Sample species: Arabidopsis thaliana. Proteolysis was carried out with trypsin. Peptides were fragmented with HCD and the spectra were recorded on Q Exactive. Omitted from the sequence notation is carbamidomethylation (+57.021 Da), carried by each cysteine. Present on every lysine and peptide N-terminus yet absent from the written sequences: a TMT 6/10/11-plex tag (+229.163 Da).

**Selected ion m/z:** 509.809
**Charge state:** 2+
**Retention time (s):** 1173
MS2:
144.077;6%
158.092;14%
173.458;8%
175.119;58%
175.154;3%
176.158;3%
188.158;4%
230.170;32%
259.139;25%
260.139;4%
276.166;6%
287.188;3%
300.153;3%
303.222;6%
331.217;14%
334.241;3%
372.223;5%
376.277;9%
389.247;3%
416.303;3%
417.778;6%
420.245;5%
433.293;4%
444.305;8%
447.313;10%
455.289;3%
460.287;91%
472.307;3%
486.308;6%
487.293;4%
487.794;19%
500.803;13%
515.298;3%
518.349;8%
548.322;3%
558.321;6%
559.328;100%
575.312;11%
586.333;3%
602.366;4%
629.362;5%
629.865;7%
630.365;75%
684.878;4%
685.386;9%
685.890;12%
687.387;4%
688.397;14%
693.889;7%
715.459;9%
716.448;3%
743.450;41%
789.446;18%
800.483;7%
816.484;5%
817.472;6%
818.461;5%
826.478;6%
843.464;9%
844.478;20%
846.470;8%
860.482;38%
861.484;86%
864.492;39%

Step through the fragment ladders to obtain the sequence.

The precursor has m/z 509.809 and charge 2+, which gives a neutral mass of 1017.603 Da.

y ions, from the C-terminus, starting at water plus a proton (19.018):
y1 175.119: +156.101 = R
y2 276.166: +101.047 = T
y3 389.247: +113.081 = L/I
y4 460.287: +71.040 = A
y5 575.312: +115.025 = D
y6 688.397: +113.085 = L/I
How far from the last y ion to MH+? 330.21 = T with the terminal +229.16

From the N-terminus, the b series, with one proton (1.007) as its origin:
b1 331.217: +330.210 = T with the terminal +229.16
b2 444.305: +113.088 = L/I
b3 559.328: +115.023 = D
b4 630.365: +71.037 = A
b5 743.450: +113.085 = L/I
What is left from the last b ion to MH+ less water: 257.15 = possibly R + T (order not shown)

For the matched peptide, TIDALTR, the calculated mass is 1017.602 Da. The ladders do not distinguish L from I.

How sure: 0.99
Labelled peaks: 158.09 y1-NH3; 175.12 y1; 230.17 intact tag; 259.14 y2-NH3; 276.17 y2; 300.15 internal IDA; 303.22 a1; 331.22 b1; 372.22 y3-NH3; 389.25 y3; 416.30 a2; 444.31 b2; 460.29 y4; 500.80 prec-H2O 2+; 559.33 b3; 575.31 y5; 602.37 a4; 630.37 b4; 688.40 y6; 715.46 a5; 743.45 b5; 826.48 b6-H2O